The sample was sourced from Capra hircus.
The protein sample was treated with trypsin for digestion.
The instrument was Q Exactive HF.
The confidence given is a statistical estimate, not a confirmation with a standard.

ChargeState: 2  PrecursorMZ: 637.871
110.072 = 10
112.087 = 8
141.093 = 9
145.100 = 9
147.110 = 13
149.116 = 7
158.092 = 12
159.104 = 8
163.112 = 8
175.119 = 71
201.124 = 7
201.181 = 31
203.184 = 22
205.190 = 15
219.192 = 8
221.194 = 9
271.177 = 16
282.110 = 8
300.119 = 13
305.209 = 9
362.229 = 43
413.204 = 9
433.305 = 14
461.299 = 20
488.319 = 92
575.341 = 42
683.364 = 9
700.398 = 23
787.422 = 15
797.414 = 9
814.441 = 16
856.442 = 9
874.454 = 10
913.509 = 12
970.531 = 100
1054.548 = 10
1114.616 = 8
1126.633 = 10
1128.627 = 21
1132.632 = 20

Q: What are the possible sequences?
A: (itraq8)-GVNPDSLLR - very high, 99%

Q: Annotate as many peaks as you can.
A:
| m/z | ion |
|---|---|
| 175.119 | y1 |
| 488.319 | y4 |
| 700.398 | y6 |
| 814.441 | y7 |
| 913.509 | y8 |
| 362.229 | b1 |
| 461.299 | b2 |
| 575.341 | b3 |
| 787.422 | b5 |
| 874.454 | b6 |
| 158.092 | y1-NH3 |
| 271.177 | y2-NH3 |
| 683.364 | y6-NH3 |
| 797.414 | y7-NH3 |
| 856.442 | b6-H2O |
| 433.305 | a2 |
| 201.124 | int SL |
| 282.110 | int PDS-H2O |
| 300.119 | int PDS |
| 413.204 | int PDSL |
| 112.087 | imm R-NH3 |
| 305.209 | intact tag |